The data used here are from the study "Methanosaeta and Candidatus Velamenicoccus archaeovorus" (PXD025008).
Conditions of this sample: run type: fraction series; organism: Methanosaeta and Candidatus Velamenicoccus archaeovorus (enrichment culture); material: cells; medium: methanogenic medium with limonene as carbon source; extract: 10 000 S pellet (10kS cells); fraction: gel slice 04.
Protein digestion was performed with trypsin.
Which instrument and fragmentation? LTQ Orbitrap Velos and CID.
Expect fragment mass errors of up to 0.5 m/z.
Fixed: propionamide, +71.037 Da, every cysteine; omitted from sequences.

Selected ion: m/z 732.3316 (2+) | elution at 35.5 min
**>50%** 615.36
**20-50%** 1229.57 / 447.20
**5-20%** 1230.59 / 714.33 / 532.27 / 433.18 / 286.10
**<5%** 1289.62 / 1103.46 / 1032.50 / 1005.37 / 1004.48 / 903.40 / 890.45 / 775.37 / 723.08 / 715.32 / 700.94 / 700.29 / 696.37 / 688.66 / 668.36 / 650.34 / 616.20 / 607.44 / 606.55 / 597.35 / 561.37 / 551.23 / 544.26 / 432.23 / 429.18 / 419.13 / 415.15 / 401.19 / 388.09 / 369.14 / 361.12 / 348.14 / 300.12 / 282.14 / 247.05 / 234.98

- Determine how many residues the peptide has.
  It contains 12 residues.

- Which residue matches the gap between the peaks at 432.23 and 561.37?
  That is a gap of 129.14, so it matches glutamate (E) (residue mass 129.04).

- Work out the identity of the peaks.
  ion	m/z
y3 +AWR	432.23
y4 +E	561.37
y6 +TI	775.37
y6^2	388.09
y8 +ND	1004.48
y10 +PQ	1229.57
y10^2	615.36
b8	903.40
b10 +EA	1103.46
y3-17	415.15
y8 iso1	1005.37
y10 iso1	1230.59

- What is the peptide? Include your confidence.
  - SM(ox)PQNDTIEAWR | 99%